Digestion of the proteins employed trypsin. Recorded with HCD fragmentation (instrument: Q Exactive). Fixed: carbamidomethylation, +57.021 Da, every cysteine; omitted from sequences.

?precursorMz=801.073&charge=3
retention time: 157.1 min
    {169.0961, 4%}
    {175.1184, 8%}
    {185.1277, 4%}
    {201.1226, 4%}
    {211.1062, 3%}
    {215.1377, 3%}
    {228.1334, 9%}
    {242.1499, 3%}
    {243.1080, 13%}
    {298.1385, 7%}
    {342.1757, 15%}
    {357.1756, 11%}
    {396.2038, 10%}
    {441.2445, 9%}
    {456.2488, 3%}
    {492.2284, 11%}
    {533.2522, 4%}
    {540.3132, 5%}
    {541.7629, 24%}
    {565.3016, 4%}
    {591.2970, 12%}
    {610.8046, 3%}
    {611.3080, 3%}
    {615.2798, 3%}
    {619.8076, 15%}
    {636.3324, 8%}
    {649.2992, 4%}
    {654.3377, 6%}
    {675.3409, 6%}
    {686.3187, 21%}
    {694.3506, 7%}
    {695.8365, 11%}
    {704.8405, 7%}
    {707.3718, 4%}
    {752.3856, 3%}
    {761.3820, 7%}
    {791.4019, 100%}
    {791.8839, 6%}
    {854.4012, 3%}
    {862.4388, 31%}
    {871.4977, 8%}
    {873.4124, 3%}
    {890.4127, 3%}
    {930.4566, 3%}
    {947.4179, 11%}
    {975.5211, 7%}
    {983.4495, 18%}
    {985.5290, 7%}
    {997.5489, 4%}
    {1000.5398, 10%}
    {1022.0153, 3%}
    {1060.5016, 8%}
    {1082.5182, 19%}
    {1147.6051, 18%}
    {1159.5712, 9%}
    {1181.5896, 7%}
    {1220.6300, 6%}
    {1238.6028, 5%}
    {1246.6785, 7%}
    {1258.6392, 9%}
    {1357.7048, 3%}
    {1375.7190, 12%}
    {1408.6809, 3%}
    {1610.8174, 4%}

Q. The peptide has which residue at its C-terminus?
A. Histidine, written H.

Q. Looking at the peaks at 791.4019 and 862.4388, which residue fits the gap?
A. Here the gap is 71.0369, a match for alanine (A) with its residue mass of 71.0371.

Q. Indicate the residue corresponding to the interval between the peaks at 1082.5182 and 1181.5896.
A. They sit 99.0714 apart, and that matches valine (V) (residue mass 99.0684).

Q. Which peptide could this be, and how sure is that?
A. DRNQTAPAEVVGSTLAPPLQEAH (0.99)

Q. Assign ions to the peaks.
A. y6 = 694.3506 | y7 = 791.4019 | y7++ = 396.2038 | y8 = 862.4388 | y9 = 975.5211 | y12 = 1220.6300 | b5 = 615.2798 | b6 = 686.3187 | b8 = 854.4012 | b9 = 983.4495 | b9++ = 492.2284 | b10 = 1082.5182 | b10++ = 541.7629 | b11 = 1181.5896 | b11++ = 591.2970 | b12 = 1238.6028 | b12++ = 619.8076 | b16 = 1610.8174 | b10-NH3++ = 533.2522 | b12-H2O++ = 610.8046 | b14-H2O = 1408.6809 | b14-H2O++ = 704.8405 | b15-H2O++ = 761.3820 | internal-AP = 169.0961 | internal-LA = 185.1277 | internal-TL = 215.1377 | internal-LQ = 242.1499 | internal-NQ = 243.1080 | internal-PAE = 298.1385 | internal-PPLQEA = 636.3324 | b12-H2O++ isotope = 611.3080

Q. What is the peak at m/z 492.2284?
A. That peak, m/z 492.2284, is b9++: the first 9 residues (DRNQTAPAE), charge 2+.

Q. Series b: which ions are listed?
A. b5, b6, b8, b9, b10, b11, b12 and b16.

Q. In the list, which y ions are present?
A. y6, y7, y8, y9 and y12.